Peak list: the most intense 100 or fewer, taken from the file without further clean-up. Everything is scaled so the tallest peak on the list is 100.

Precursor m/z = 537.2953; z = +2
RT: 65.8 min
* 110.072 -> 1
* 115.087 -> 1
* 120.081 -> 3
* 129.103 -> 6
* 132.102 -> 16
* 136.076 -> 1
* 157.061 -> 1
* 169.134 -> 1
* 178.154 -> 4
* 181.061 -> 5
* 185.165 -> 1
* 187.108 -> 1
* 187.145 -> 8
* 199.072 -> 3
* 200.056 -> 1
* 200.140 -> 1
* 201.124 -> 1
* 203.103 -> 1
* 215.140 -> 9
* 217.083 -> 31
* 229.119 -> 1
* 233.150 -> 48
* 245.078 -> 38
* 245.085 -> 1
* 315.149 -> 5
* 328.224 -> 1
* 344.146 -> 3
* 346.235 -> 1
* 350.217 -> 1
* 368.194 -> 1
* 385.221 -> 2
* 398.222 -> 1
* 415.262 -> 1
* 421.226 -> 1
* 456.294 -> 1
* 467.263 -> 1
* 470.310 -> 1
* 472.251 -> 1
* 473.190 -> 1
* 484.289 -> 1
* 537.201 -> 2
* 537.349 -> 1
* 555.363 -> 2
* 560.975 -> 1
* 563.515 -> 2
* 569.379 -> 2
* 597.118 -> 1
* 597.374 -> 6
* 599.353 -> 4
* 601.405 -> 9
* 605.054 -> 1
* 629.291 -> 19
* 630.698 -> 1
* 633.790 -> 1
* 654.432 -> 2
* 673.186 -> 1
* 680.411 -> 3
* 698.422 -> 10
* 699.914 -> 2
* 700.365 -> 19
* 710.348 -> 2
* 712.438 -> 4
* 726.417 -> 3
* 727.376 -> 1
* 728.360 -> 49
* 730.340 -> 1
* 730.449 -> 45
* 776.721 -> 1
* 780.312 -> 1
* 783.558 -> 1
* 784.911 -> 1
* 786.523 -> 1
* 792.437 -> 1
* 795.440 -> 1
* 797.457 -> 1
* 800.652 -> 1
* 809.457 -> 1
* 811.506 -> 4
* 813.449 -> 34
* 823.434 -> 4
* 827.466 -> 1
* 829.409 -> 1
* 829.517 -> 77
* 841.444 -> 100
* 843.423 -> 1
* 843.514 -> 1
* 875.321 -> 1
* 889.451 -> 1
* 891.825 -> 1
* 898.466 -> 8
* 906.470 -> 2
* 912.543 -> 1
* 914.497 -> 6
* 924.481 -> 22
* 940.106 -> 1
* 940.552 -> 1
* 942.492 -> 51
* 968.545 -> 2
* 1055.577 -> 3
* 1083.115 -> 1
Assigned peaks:
| m/z | ion |
|---|---|
| 132.102 | y1 +I |
| 233.150 | y2 +T |
| 346.235 | y3 +I |
| 601.405 | y5 +RV |
| 730.449 | y6 +E |
| 829.517 | y7 +V |
| 415.262 | y7++ |
| 245.078 | b2 +DE |
| 344.146 | b3 +V |
| 473.190 | b4 +E |
| 629.291 | b5 +R |
| 315.149 | b5++ |
| 728.360 | b6 +V |
| 841.444 | b7 +I |
| 421.226 | b7++ |
| 942.492 | b8 +T |
| 215.140 | y2-H2O |
| 328.224 | y3-H2O |
| 712.438 | y6-H2O |
| 811.506 | y7-H2O |
| 940.552 | y8-H2O |
| 710.348 | b6-H2O |
| 823.434 | b7-H2O |
| 924.481 | b8-H2O |
| 217.083 | a2 |
| 700.365 | a6 |
| 813.449 | a7 |
| 914.497 | a8 |
| 201.124 | internal-EV-CO |
| 229.119 | internal-EV |
| 385.221 | internal-VER |
| 470.310 | internal-RVIT |
| 484.289 | internal-VERV |
Peptide call: DEVERVITI
Match probability: 0.99
Modified residues: none | Elemental formula: C46H80N12O17 | Monoisotopic mass: 1072.5764 Da | Precursor mass error: -0.4 ppm | Share of listed intensity explained: 83% | Bond coverage: 7 of 8 | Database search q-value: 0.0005 | Protein: Small ribosomal subunit protein uS13 (RPS18, P62269) | Position in protein: 62-70 | Precursor neutral mass: 1072.576 Da

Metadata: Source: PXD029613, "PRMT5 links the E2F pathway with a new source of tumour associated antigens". Derived from Homo sapiens. Sample details: strain: HCT116; material: colon cancer cells. The peptides went into the measurement without being digested by a protease. Which instrument? Orbitrap Fusion Lumos.